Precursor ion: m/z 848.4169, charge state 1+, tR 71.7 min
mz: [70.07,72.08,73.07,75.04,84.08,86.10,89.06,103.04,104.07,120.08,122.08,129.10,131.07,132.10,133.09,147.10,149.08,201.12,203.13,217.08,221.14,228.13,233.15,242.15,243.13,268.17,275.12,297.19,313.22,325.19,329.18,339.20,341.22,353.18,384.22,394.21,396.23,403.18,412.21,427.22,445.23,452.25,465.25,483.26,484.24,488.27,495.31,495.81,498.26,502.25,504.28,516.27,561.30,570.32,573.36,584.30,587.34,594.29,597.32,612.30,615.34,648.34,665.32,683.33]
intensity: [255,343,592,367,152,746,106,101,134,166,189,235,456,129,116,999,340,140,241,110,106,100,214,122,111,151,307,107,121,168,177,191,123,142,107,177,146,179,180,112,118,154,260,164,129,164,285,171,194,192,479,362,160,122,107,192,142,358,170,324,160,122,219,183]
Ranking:
1. AESGPGLAF (high, 95%)
Modified residues: none; Calculated mass: 847.4076 Da; Error: +2.4 ppm; Explained intensity: 28%; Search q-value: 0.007; Order not shown by the fragments: A1-E2, P5-L7
Annotated peaks: imm. P = 70.07, imm. L/I = 86.10, imm. F = 120.08, int(GLA) = 242.15, int(PGL) = 268.17, int(GPGL) = 325.19, int(PGLA) = 339.20, y5+ = 504.28, y6+ = 561.30, a7+ = 584.30, b7-H2O+ = 594.29, b7+ = 612.30, y7+ = 648.34, b8-H2O+ = 665.32, b8+ = 683.33

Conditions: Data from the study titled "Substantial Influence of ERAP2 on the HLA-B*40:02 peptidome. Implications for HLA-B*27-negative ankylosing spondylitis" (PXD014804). Material from Homo sapiens was analysed. Conditions of this sample: strain: HMy2.C1R transfected with HLA-B*40:02; material: B lymphoblastoid cells; extract: HLA class I-bound peptides (W6/32 immunoaffinity, acid elution). Protease treatment was omitted before the peptides were measured. Spectra were acquired by HCD fragmentation; the instrument was Q Exactive.